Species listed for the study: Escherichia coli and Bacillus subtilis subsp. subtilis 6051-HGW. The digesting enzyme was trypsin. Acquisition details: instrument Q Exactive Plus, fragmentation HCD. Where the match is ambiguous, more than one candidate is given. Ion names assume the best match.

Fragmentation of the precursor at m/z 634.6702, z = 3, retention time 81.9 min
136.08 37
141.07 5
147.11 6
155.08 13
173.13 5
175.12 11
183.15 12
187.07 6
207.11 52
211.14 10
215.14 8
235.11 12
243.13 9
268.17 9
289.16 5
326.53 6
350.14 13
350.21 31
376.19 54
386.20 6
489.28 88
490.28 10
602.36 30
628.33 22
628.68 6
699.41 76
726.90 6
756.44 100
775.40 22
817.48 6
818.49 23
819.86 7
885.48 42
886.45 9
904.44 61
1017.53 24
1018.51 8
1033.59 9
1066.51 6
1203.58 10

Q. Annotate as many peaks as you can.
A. 175.12 [y1 +R], 289.16 [y2 +N], 376.19 [y3 +S], 489.28 [y4 +I], 602.36 [y5 +I], 699.41 [y6 +P], 350.21 [y6²⁺], 756.44 [y7 +G], 885.48 [y8 +E], 386.20 [b3 +KQE], 628.33 [b5 +LE], 775.40 [b6 +F], 904.44 [b7 +E], 1017.53 [b8 +L], 1203.58 [b10 +EG], 155.08 [GP internal], 183.15 [PI-CO internal], 187.07 [EG internal], 211.14 [PI internal], 215.14 [EL-CO internal], 243.13 [EL internal], 268.17 [GPI internal]

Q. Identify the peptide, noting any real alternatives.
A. KQELEFELEGPIISNR, 0.99

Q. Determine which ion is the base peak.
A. The peak at m/z 756.44 is assigned to y7, which represents the last 7 residues (GPIISNR), charge 1+.